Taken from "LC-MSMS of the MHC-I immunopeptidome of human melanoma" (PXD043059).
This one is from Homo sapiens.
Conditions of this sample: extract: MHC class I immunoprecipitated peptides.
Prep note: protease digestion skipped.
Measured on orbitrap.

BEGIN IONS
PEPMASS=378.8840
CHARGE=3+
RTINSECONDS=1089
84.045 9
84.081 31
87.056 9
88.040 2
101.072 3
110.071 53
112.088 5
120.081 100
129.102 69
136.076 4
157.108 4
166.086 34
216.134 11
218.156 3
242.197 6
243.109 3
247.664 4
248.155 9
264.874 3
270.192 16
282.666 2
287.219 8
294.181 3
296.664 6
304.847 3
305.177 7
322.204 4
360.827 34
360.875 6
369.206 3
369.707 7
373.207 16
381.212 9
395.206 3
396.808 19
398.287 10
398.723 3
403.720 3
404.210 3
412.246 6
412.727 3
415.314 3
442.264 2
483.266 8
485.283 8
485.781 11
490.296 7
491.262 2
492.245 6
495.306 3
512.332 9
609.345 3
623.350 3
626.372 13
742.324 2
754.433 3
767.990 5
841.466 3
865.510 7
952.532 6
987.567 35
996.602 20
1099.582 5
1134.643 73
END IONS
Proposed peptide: RLKNNQSKF
How sure: 99%
PTMs: none
Elemental formula: C49H83N17O14
Monoisotopic mass: 1133.6305 Da
Explained intensity: 52%
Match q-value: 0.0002
Observed mass: 1133.630 Da
Peak identities:
84.045  immonium Q-NH3
84.081  immonium K-NH3
87.056  immonium N
101.072  immonium Q
112.088  immonium R-NH3
120.081  immonium F
166.086  y1
242.197  a2
247.664  b4-H2O++
248.155  b4-NH3++
270.192  b2
294.181  y2
305.177  b5-NH3++
369.206  b6-NH3++
373.207  precursor-NH3+++
381.212  y3
398.287  b3
485.283  b8++
491.262  y4-H2O
492.245  y4-NH3
495.306  b4-NH3
512.332  b4
609.345  b5-NH3
626.372  b5
754.433  b6
841.466  b7
952.532  b8-NH3
1134.643  precursor